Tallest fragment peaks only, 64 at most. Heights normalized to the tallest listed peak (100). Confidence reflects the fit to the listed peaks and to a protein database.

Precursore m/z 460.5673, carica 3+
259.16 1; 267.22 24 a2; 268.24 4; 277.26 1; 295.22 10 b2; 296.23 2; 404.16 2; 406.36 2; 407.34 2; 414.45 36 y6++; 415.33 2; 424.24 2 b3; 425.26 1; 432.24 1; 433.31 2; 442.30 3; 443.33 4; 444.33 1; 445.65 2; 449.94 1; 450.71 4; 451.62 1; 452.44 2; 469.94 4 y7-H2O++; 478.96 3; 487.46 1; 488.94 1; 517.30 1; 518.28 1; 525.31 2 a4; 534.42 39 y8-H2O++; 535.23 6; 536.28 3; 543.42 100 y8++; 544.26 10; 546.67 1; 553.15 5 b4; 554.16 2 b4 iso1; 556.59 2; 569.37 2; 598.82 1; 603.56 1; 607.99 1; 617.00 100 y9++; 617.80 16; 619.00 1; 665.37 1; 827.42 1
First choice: FFEEYKEFLK
How sure: 0.99
Modified residues: none; Theoretical neutral mass: 1378.6809 Da; Intensity explained: 78%

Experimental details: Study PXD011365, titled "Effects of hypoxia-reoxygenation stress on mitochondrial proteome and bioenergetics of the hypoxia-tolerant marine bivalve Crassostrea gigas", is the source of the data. The specimen is from Magallana gigas. Recorded for this sample: material: gill mitochondria; extract: phosphoprotein-enriched mitochondrial proteins. Protease used: trypsin. Fragment masses are of low resolution, good to about 0.5 m/z.